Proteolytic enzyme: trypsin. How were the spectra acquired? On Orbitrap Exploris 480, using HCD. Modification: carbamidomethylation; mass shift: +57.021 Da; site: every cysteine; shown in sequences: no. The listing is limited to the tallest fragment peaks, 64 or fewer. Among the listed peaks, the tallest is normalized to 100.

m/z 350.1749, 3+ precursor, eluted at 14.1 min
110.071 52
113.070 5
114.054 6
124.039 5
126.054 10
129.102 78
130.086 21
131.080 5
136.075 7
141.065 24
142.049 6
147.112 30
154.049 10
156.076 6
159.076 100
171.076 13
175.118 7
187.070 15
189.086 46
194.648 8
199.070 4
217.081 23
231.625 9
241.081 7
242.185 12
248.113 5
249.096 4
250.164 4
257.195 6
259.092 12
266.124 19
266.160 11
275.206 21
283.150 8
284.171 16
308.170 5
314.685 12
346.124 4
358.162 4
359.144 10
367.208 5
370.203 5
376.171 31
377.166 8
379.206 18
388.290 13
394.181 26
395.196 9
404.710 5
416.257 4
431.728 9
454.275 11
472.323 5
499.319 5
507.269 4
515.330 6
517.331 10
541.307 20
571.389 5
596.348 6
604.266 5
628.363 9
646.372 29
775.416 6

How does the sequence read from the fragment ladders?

The neutral mass calculated from the precursor m/z 350.1749 and charge 3+ is 1047.503 Da.

From a start of water plus a proton (19.018), the y ions read from the C-terminal end:
y1 147.112: +128.094 = K
y2 275.206: +128.094 = K
y3 388.290: +113.084 = L/I
y4 517.331: +129.041 = E
y5 646.372: +129.041 = E
y6 775.416: +129.044 = E
Step from the last y ion to MH+: 273.09 = possibly S + W (order not shown)

Together the steps give [273.09]EEELKK, with each open stretch written as its mass. L is written for L/I.

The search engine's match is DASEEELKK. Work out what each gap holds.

- DAS: calculated 273.096, observed 273.09
Its calculated mass is 1047.508 Da, and the precursor gives 1047.503.

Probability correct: 0.99
What each peak is:
mz,ion
129.102,y(1)-H2O
130.086,y(1)-NH3
147.112,y(1)
159.076,a(2)
187.070,b(2)
194.648,y(3)²⁺
250.164,y(4)-H2O²⁺
257.195,y(2)-H2O
275.206,y(2)
314.685,y(5)-H2O²⁺
346.124,int SEE
379.206,y(6)-H2O²⁺
388.290,y(3)
431.728,y(7)²⁺
499.319,y(4)-H2O
517.331,y(4)
628.363,y(5)-H2O
646.372,y(5)
775.416,y(6)